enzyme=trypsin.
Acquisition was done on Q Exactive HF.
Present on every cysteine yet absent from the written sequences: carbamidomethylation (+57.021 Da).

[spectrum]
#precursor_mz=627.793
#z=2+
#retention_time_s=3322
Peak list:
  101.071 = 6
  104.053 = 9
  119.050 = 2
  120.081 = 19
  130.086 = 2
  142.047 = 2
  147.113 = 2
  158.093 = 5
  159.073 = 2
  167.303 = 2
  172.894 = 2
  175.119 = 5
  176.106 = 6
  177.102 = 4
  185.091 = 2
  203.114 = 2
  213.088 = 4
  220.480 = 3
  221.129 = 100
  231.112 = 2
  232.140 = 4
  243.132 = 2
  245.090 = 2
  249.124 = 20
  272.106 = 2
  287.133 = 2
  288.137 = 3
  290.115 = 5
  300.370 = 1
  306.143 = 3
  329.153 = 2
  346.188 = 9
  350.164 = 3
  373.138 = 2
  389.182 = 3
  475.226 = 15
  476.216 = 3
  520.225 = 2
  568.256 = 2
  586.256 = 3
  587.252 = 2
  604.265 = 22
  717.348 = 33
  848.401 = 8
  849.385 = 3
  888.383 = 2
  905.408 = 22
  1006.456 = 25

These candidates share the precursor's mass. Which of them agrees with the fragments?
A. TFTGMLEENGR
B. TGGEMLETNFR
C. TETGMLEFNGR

A, which is TFTGMLEENGR.

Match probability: 99%
Identified fragments:
221.129,a2
717.348,y6
1006.456,y9
604.265,y5
905.408,y8
249.124,b2
120.081,imm F
475.226,y4
104.053,imm M
346.188,y3
848.401,y7
290.115,internal TGM
175.119,y1
158.093,y1-NH3
232.140,y2
306.143,internal FTG
288.137,internal FTG-H2O
586.256,y5-H2O
389.182,b4-H2O
329.153,y3-NH3
520.225,b5-H2O
272.106,internal TGM-H2O
373.138,internal EEN
587.252,y5-NH3
568.256,y10-H2O 2+
888.383,y8-NH3
231.112,b2-H2O
243.132,internal LE